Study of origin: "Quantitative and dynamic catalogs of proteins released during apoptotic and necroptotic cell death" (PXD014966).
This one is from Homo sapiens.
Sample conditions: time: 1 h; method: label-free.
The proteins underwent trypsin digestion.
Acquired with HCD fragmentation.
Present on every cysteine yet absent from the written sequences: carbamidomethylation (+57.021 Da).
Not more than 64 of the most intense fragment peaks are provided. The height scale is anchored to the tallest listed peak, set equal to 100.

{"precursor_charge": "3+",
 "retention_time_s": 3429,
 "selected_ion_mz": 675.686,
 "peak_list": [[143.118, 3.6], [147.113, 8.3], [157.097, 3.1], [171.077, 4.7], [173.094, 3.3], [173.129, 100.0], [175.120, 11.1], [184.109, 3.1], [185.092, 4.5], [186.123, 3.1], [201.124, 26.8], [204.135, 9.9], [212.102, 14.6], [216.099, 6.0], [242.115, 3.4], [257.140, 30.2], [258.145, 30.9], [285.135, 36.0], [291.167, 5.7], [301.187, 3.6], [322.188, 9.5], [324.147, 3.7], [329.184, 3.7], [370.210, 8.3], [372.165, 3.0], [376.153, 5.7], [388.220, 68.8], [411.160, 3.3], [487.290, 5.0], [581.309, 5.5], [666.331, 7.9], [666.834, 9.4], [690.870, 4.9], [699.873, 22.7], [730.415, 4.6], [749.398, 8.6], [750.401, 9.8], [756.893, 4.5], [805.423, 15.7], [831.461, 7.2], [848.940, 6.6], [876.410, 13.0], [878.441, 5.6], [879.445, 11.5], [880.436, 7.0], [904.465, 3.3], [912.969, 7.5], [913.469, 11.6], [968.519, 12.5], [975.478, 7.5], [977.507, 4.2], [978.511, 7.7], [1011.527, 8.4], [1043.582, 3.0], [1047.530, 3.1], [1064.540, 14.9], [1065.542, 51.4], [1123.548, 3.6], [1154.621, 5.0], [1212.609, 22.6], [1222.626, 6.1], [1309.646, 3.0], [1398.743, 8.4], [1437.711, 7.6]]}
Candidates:
1. SIGASPNPFSVHTATAVPSGK (very high)
Elemental formula: C89H141N25O29 | Theoretical neutral mass: 2024.0327 Da | Protein: DNA polymerase alpha catalytic subunit (POLA1, P09884) | Protein positions: 186-206 | Protein's organism: Homo sapiens | Order not shown by the fragments: S1-I2, P8-F9, S10-V11, A14-A16
Interpreted peaks: y1 = 147.113; y2 = 204.135; y3 = 291.167; y4 = 388.220; y5 = 487.290; y8 = 730.415; y9 = 831.461; y10 = 968.519; y12 = 1154.621; y14 = 1398.743; y14++ = 699.873; y15++ = 756.893; y16++ = 805.423; y17++ = 848.940; y19++ = 912.969; b2 = 201.124; b3 = 258.145; b4 = 329.184; y2-H2O = 186.123; y4-H2O = 370.210; y14-H2O++ = 690.870; a2 = 173.129; a4 = 301.187; internal-SP-CO = 157.097; internal-TA = 173.094; internal-PN-CO = 184.109; internal-SP = 185.092; internal-PN = 212.102; internal-GAS = 216.099; internal-PSG = 242.115; y19++ isotope = 913.469
Probably mixed in: HFSVEGQLEFR, 2+, precursor 674.84. Ions: y1 = 175.120; b2 = 285.135; y2 = 322.188; y6 = 749.398; y7 = 878.441; y8 = 977.507; y9 = 1064.540